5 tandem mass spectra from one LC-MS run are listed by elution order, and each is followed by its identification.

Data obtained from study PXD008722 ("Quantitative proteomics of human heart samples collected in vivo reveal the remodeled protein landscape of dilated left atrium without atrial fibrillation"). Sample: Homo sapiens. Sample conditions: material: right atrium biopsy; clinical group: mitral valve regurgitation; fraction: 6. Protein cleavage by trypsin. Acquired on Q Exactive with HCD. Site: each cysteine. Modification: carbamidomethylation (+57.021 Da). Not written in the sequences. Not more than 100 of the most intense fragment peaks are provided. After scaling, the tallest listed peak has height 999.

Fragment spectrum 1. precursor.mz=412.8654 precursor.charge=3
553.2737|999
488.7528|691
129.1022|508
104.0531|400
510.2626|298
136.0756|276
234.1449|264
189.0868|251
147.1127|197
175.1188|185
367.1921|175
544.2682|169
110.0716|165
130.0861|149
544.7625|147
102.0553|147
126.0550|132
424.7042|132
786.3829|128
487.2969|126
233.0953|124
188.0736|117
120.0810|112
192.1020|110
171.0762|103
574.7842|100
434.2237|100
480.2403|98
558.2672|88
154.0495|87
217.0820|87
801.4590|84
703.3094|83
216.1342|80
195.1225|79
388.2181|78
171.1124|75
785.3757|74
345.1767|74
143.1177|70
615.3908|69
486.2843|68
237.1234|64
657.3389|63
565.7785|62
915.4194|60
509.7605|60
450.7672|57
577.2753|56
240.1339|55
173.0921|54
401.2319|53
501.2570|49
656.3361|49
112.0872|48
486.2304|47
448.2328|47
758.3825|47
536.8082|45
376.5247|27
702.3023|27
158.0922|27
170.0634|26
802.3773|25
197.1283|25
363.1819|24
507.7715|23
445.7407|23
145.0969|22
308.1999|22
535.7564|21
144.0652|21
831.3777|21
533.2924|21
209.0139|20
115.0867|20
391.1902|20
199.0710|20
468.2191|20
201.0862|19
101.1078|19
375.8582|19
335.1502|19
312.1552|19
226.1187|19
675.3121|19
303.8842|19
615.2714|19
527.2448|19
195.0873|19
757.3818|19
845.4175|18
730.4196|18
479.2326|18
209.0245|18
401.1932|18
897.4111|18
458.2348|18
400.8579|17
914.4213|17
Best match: MEKDREICR (high, 99%)
PTMs: only the fixed ones; Elemental formula: C48H85N17O17S2; Precursor mass error: -0.6 ppm; Bond coverage: 8 of 8; Organism: Homo sapiens; Precursor neutral mass: 1235.574 Da
Fragment annotation:
m/z 101.1078: imm(K)
m/z 102.0553: imm(E)
m/z 104.0531: imm(M)
m/z 112.0872: imm(R-NH3)
m/z 158.0922: y1-NH3
m/z 175.1188: y1
m/z 233.0953: a2
m/z 335.1502: y2
m/z 367.1921: y5(2+)
m/z 424.7042: y6(2+)
m/z 448.2328: y3
m/z 480.2403: y7-NH3(2+)
m/z 488.7528: y7(2+)
m/z 544.2682: y8-H2O(2+)
m/z 544.7625: y8-NH3(2+)
m/z 553.2737: y8(2+)
m/z 577.2753: y4
m/z 831.3777: y6-NH3

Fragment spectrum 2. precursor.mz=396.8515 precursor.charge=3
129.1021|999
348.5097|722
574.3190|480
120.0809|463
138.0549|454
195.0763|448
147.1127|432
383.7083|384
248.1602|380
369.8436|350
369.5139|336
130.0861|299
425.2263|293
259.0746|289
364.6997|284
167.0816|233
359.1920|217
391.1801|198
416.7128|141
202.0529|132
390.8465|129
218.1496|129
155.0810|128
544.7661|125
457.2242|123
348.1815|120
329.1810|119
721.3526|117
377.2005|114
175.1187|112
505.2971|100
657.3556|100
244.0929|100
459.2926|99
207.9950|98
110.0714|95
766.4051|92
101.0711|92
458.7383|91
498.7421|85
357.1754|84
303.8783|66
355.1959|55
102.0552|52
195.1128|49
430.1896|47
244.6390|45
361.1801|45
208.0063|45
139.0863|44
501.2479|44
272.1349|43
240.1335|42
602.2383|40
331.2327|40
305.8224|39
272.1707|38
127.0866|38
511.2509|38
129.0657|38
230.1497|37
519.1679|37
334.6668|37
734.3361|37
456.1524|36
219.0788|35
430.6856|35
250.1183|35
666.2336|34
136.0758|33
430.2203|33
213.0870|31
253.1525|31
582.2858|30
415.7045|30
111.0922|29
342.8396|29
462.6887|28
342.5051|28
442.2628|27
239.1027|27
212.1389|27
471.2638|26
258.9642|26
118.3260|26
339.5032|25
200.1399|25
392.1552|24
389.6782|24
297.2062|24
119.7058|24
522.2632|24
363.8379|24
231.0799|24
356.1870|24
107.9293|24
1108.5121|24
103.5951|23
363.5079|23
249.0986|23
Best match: QM(+15.99)M(+15.99)GGFKETK (high, 99%)
PTMs: oxidation on M2 and oxidation on M3; Elemental formula: C49H81N13O17S2; Precursor mass error: +1.0 ppm; Bond coverage: 7 of 9; Organism: Homo sapiens; Precursor neutral mass: 1187.533 Da
Fragment annotation:
m/z 101.0711: a1
m/z 102.0552: imm(E)
m/z 120.0809: imm(F)
m/z 129.1021: y1-H2O
m/z 130.0861: y1-NH3
m/z 147.1127: y1
m/z 230.1497: y2-H2O
m/z 244.6390: y4-NH3(2+)
m/z 248.1602: y2
m/z 253.1525: y4(2+)
m/z 259.0746: b2-NH3
m/z 355.1959: y6(2+)
m/z 359.1920: y3-H2O
m/z 377.2005: y3
m/z 383.7083: y7(2+)
m/z 390.8465: precursor-H2O(3+)
m/z 391.1801: precursor-NH3(3+)
m/z 425.2263: y8-CH4SO(2+)
m/z 457.2242: y8(2+)
m/z 505.2971: y4
m/z 519.1679: b5-H2O
m/z 666.2336: b6-H2O
m/z 766.4051: y7
Looks chimeric with: AM(+15.99)DQLAK [z=2] - y2 218.1496, b2 219.0788, y3 331.2327, y4 459.2926, y5 574.3190, y6 721.3526

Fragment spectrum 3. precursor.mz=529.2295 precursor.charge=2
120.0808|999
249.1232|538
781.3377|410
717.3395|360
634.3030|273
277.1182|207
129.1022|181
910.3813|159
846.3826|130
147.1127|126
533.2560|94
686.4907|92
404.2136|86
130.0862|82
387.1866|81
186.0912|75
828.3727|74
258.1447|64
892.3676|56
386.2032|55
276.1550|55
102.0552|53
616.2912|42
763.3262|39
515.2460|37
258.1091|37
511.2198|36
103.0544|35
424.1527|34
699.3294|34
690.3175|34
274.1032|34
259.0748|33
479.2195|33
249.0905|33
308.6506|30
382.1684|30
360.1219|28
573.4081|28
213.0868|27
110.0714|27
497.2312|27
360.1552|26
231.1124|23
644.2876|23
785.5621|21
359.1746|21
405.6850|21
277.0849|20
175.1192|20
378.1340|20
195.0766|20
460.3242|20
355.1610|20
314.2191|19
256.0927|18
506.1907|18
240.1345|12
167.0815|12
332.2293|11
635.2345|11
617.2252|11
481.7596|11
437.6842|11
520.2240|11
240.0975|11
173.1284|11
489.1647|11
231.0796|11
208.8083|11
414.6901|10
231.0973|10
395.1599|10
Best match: FEM(+15.99)TEQEK (high, 99%)
PTMs: oxidation on M3; Elemental formula: C44H68N10O18S; Precursor mass error: +1.0 ppm; Bond coverage: 7 of 7; Organism: Homo sapiens; Precursor neutral mass: 1056.444 Da
Fragment annotation:
m/z 102.0552: imm(E)
m/z 120.0808: imm(F)
m/z 129.1022: y1-H2O
m/z 130.0862: y1-NH3
m/z 147.1127: y1
m/z 213.0868: internal TE-H2O
m/z 231.0796: internal M(+15.99)T-H2O
m/z 231.0973: internal TE
m/z 240.0975: internal EQ-H2O
m/z 249.0905: internal M(+15.99)T
m/z 249.1232: a2
m/z 258.1091: internal EQ
m/z 258.1447: y2-H2O
m/z 259.0748: internal EM(+15.99)-H2O
m/z 276.1550: y2
m/z 277.0849: internal EM(+15.99)
m/z 277.1182: b2
m/z 308.6506: y5-H2O(2+)
m/z 360.1219: internal EM(+15.99)T-H2O
m/z 360.1552: b3-CH4SO
m/z 378.1340: internal EM(+15.99)T
m/z 382.1684: y6-H2O(2+)
m/z 386.2032: y3-H2O
m/z 387.1866: y3-NH3
m/z 404.2136: y3
m/z 424.1527: b3
m/z 497.2312: precursor-CH4SO(2+)
m/z 506.1907: internal M(+15.99)TEQ
m/z 515.2460: y4-H2O
m/z 520.2240: precursor-H2O(2+)
m/z 533.2560: y4
m/z 616.2912: y5-H2O
m/z 634.3030: y5
m/z 717.3395: y6-CH4SO
m/z 763.3262: y6-H2O
m/z 781.3377: y6
m/z 846.3826: y7-CH4SO
m/z 892.3676: y7-H2O
m/z 910.3813: y7

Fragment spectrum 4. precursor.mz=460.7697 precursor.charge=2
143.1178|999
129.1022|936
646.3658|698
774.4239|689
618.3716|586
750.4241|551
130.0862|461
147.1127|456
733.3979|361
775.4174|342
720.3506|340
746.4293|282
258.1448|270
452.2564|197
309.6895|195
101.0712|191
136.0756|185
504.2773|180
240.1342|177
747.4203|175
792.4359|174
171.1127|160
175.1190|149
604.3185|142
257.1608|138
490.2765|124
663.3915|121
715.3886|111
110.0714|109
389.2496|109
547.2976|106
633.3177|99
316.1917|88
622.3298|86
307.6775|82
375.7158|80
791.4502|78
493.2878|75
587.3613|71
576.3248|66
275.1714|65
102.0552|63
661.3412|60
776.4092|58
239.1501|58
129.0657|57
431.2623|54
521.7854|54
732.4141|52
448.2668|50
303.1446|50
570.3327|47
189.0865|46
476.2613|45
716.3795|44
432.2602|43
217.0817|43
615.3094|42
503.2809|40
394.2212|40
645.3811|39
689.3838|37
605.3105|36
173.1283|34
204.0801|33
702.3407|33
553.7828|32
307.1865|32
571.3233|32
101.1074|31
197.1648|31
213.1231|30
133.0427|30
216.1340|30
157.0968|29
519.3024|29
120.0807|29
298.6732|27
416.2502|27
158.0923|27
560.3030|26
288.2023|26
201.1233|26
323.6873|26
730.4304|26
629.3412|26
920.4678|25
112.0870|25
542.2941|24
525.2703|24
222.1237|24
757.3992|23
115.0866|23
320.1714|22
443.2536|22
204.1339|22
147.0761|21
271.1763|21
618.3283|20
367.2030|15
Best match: GIYRGVQK (high, 99%)
PTMs: none; Elemental formula: C41H69N13O11; Precursor mass error: +1.0 ppm; Bond coverage: 7 of 7; Organism: Homo sapiens; Precursor neutral mass: 919.525 Da
Fragment annotation:
m/z 101.0712: imm(Q)
m/z 101.1074: imm(K)
m/z 112.0870: imm(R-NH3)
m/z 129.1022: y1-H2O
m/z 130.0862: y1-NH3
m/z 136.0756: imm(Y)
m/z 143.1178: a2
m/z 147.1127: y1
m/z 157.0968: internal GV
m/z 171.1127: b2
m/z 216.1340: y4(2+)
m/z 257.1608: y2-H2O
m/z 258.1448: y2-NH3
m/z 275.1714: y2
m/z 320.1714: internal YR
m/z 323.6873: b6(2+)
m/z 367.2030: y6-NH3(2+)
m/z 375.7158: y6(2+)
m/z 431.2623: y4
m/z 432.2602: y7(2+)
m/z 452.2564: precursor-NH3(2+)
m/z 476.2613: internal YRGV
m/z 490.2765: b4
m/z 519.3024: a5
m/z 547.2976: b5
m/z 570.3327: y5-NH3
m/z 587.3613: y5
m/z 618.3716: a6
m/z 629.3412: b6-NH3
m/z 646.3658: b6
m/z 733.3979: y6-NH3
m/z 746.4293: a7
m/z 750.4241: y6
m/z 757.3992: b7-NH3
m/z 774.4239: b7
Looks chimeric with: KSKDTVSEDTIR [z=3] - y1 175.1190, y2 288.2023, y3 389.2496, y4 504.2773, b5 560.3030, y5 633.3177, y6 720.3506, y8 920.4678

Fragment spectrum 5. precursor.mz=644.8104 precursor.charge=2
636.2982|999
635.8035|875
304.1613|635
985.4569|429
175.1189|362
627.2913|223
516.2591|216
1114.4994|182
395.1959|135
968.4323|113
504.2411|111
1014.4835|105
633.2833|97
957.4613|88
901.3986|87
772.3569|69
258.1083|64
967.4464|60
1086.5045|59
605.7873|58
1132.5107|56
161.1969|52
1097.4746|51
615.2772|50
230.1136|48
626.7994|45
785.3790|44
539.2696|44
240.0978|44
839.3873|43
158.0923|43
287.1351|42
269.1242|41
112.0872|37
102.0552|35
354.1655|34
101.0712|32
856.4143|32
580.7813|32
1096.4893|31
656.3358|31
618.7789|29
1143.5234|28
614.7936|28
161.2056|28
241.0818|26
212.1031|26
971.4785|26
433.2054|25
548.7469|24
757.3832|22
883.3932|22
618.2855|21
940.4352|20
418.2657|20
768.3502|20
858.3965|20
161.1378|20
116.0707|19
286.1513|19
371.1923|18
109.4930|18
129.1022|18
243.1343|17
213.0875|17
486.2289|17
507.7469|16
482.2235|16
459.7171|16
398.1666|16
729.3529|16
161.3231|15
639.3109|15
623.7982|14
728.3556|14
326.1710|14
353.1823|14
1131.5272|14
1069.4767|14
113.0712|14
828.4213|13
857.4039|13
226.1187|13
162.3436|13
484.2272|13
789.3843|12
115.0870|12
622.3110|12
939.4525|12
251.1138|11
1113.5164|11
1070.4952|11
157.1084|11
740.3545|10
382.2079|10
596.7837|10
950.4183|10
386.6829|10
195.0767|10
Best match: QELEREAEER (high, 99%)
PTMs: none; Elemental formula: C51H85N17O22; Precursor mass error: +0.6 ppm; Bond coverage: 9 of 9; Organism: Homo sapiens; Precursor neutral mass: 1287.606 Da
Fragment annotation:
m/z 101.0712: a1
m/z 102.0552: imm(E)
m/z 112.0872: imm(R-NH3)
m/z 157.1084: y1-H2O
m/z 158.0923: y1-NH3
m/z 175.1189: y1
m/z 230.1136: a2
m/z 240.0978: b2-H2O
m/z 241.0818: b2-NH3
m/z 243.1343: internal EL
m/z 258.1083: b2
m/z 286.1513: y2-H2O
m/z 287.1351: y2-NH3
m/z 304.1613: y2
m/z 353.1823: b3-H2O
m/z 354.1655: b3-NH3
m/z 371.1923: b3
m/z 386.6829: y6-NH3(2+)
m/z 395.1959: y6(2+)
m/z 433.2054: y3
m/z 459.7171: y7(2+)
m/z 482.2235: b4-H2O
m/z 484.2272: b8-H2O(2+)
m/z 486.2289: y4-H2O
m/z 504.2411: y4
m/z 507.7469: y8-NH3(2+)
m/z 516.2591: y8(2+)
m/z 548.7469: b9-H2O(2+)
m/z 580.7813: y9(2+)
m/z 615.2772: y5-H2O
m/z 633.2833: y5
m/z 635.8035: precursor-H2O(2+)
m/z 636.2982: precursor-NH3(2+)
m/z 639.3109: b5-NH3
m/z 656.3358: b5
m/z 757.3832: a6
m/z 768.3502: b6-NH3
m/z 772.3569: y6-NH3
m/z 785.3790: b6
m/z 789.3843: y6
m/z 828.4213: a7
m/z 839.3873: b7-NH3
m/z 856.4143: b7
m/z 901.3986: y7-NH3
m/z 957.4613: a8
m/z 967.4464: b8-H2O
m/z 968.4323: b8-NH3
m/z 985.4569: b8
m/z 1014.4835: y8-NH3
m/z 1086.5045: a9
m/z 1096.4893: b9-H2O
m/z 1097.4746: b9-NH3
m/z 1114.4994: b9
m/z 1143.5234: y9-NH3